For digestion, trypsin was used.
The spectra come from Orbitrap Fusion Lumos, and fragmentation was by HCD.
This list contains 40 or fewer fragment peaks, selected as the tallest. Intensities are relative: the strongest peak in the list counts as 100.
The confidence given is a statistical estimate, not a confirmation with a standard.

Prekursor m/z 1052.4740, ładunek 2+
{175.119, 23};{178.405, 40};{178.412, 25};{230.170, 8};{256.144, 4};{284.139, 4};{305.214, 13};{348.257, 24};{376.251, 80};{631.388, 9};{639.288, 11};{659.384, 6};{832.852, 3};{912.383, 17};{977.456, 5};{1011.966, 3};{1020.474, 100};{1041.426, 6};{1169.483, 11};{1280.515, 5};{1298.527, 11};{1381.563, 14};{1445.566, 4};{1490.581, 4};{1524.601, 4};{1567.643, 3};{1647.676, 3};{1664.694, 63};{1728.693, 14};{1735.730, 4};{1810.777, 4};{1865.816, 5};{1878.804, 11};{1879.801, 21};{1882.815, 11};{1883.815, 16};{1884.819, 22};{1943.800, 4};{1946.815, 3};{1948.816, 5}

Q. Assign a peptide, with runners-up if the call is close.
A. (tmtpro)-APWM(ox)EQEGSEYWDR [0.99]

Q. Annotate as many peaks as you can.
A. 175.119 = y(1)+; 305.214 = whole tag; 348.257 = a(1)+; 376.251 = b(1)+; 631.388 = a(3)+; 639.288 = y(4)+; 659.384 = b(3)+; 912.383 = y(7)+; 1020.474 = parent-CH4SO++; 1041.426 = y(8)+; 1169.483 = y(9)+; 1280.515 = y(10)-H2O+; 1298.527 = y(10)+; 1381.563 = y(11)-CH4SO+; 1445.566 = y(11)+; 1567.643 = y(12)-CH4SO+; 1664.694 = y(13)-CH4SO+; 1728.693 = y(13)+

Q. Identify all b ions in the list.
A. b1 and b3.

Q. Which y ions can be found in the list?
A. y1, y4, y7, y8, y9, y10, y11 and y13.